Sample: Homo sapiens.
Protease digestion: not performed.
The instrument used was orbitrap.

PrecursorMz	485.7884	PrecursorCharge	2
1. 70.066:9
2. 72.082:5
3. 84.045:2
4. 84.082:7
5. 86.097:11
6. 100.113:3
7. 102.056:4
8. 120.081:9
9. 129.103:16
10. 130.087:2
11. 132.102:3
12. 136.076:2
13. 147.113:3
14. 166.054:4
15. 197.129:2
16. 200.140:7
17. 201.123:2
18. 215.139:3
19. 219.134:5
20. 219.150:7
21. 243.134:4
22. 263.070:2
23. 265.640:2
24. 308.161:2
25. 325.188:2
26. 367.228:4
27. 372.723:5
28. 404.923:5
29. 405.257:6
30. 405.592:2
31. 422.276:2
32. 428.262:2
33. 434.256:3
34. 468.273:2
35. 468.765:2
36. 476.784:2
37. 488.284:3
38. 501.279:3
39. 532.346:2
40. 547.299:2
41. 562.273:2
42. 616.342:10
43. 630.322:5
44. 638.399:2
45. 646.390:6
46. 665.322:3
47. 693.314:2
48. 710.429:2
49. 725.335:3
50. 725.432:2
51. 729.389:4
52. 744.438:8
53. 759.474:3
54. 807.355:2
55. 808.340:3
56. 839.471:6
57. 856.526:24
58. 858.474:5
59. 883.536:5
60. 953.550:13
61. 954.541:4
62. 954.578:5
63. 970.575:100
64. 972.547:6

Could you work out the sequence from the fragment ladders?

Neutral mass 969.562 Da (precursor m/z 485.7884, 2+).

Series: y; read from: C-terminus; start: water plus a proton (19.018):
y1 132.102: +113.084 = L/I
y2 219.134: +87.032 = S
y 532.346: +313.212 = unidentified residues
y 646.390: +114.044 = N
y 759.474: +113.084 = L/I
y 856.526: +97.052 = P
Gap from the last y ion to MH+: 114.04 = N

For the b series, read from the N-terminus and start from a proton (1.007):
b 325.188: +324.181 = unidentified residues
b 839.471: +514.283 = unidentified residues
Difference between MH+ less water and the last b ion: 113.09 = L/I

These singly charged ions give only part of the sequence: NPLN<gap 313.212>SL. L = Leu or Ile.

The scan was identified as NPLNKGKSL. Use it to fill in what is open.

Gap 313.212 -> KGK (313.211)
Peptide mass: 969.561 Da (calculated).

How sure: secure, 99%
Assigned peaks: 132.102 y1+ | 219.134 y2+ | 532.346 y5+ | 646.390 y6+ | 759.474 y7+ | 856.526 y8+ | 325.188 b3+ | 839.471 b8+ | 201.123 y2-H2O+ | 308.161 b3-NH3+ | 476.784 prec-H2O++ | 970.575 prec+ | 428.262 int(NKGK) | 638.399 int(PLNKGK) | 70.066 imm P | 84.082 imm K-NH3 | 86.097 imm L/I